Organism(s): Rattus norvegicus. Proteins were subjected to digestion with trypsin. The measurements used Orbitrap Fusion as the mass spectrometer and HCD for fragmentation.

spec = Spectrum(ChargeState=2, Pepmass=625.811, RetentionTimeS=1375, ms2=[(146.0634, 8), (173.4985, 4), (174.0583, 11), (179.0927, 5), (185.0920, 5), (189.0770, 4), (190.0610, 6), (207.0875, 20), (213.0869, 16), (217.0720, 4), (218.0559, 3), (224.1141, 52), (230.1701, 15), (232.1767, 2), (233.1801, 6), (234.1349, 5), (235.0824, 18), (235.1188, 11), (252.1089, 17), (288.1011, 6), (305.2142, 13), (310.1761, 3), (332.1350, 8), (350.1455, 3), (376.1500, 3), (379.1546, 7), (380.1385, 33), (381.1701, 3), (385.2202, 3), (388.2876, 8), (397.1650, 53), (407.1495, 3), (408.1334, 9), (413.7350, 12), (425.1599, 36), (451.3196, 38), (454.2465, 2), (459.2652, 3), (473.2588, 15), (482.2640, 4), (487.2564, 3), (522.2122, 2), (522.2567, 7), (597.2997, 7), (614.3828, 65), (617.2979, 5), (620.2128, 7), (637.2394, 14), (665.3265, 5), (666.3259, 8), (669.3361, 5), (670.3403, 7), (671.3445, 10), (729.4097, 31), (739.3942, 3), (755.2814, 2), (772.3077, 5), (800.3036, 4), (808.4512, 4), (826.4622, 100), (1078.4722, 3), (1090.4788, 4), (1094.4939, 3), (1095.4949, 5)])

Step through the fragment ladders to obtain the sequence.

A precursor at m/z 625.811 with charge 2+ means a neutral mass of 1249.607 Da.

From a start of water plus a proton (19.018), the y ions read from the C-terminal end:
y1 451.3196: +432.3018 = K(+304.21)
y2 614.3828: +163.0632 = Y
y3 729.4097: +115.0269 = D
y4 826.4622: +97.0525 = P
Remaining mass between the last y ion and MH+: 424.15 = a gap of unknown composition

b series, read from the N-terminus, starting from a proton (1.007):
b1 174.0583: +173.0510 = M with the terminal +42.01
b2 288.1011: +114.0428 = N
b3 425.1599: +137.0588 = H
b4 522.2122: +97.0523 = P
b5 637.2394: +115.0272 = D
b6 800.3036: +163.0642 = Y
Step from the last b ion to MH+ less water: 432.30 = K(+304.21)

So the match is (ac)-MNHPDYK(tmtpro), and its mass works out to 1249.609 Da.

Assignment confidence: 99%
Fragment ions:
- y4+, 826.46
- y2+, 614.38
- a3+, 397.17
- int NH-CO, 224.11
- y1+, 451.32
- b3+, 425.16
- y3+, 729.41
- int NH, 252.11
- int PD, 213.09
- y5-H2O++, 473.26
- b5+, 637.24
- intact tag, 305.21
- y4++, 413.74
- int HP, 235.12
- b1+, 174.06
- b3-NH3+, 408.13
- a1+, 146.06
- b5-NH3+, 620.21
- b2+, 288.10
- int PD-CO, 185.09
- p-NH3++, 617.30
- a6+, 772.31
- y5++, 482.26
- y4-H2O+, 808.45
- b6+, 800.30
- b3-H2O+, 407.15
- int PDY, 376.15
- int HPD, 350.15
- b4+, 522.21